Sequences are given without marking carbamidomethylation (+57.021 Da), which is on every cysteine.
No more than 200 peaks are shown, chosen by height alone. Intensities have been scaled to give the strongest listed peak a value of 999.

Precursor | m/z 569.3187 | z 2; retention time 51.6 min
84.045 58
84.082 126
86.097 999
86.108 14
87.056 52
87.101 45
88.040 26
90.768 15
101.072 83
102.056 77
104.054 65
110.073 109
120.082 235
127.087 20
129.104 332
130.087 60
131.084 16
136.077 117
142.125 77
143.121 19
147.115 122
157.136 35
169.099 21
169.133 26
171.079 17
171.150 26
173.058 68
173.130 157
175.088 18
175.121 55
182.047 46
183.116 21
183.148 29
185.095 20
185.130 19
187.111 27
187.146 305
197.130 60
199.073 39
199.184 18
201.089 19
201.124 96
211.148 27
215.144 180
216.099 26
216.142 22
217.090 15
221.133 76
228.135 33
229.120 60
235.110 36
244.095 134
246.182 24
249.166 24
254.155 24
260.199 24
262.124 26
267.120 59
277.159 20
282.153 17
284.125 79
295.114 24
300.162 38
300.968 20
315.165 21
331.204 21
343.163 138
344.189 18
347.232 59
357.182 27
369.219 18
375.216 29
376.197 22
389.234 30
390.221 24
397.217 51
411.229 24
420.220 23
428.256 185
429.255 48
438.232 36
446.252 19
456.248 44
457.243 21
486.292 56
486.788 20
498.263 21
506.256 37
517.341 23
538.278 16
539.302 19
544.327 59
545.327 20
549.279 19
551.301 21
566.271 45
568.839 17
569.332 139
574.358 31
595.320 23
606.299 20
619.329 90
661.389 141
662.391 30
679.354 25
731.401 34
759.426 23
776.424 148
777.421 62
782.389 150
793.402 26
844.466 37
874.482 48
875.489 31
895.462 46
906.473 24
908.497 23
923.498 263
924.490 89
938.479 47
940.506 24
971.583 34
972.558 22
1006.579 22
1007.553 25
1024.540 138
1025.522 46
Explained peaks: y1 (147.115), y2 (260.199), y3 (347.232), y5 (517.341), y6 (574.358), y7 (661.389), y7++ (331.204), y8 (776.424), y9 (923.498), y10 (1024.540), b2 (215.144), y1-H2O (129.104), y1-NH3 (130.087), y9-NH3 (906.473), b2-H2O (197.130), a2 (187.146), int. GGI (228.135), immonium K-NH3 (84.082), immonium L/I (86.097), immonium D (88.040), immonium F (120.082), immonium L/I 13C (87.101), y7 13C (662.391), y8 13C (777.421)
Ranking:
#1 ITFDSGGISIK (prob. 99%)
Mods: none | Theoretical neutral mass: 1136.6077 Da | Share of listed intensity explained: 44% | Bond coverage: 9 of 10 | Protein: Cytosol aminopeptidase (LAP3, P28838) | Stretches of unproven order: G7-I8

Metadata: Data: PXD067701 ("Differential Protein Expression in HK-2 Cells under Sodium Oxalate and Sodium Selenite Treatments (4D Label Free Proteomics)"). This sample is of Homo sapiens origin. Peptides were produced with trypsin as the protease. Run on Q Exactive, fragmented with HCD.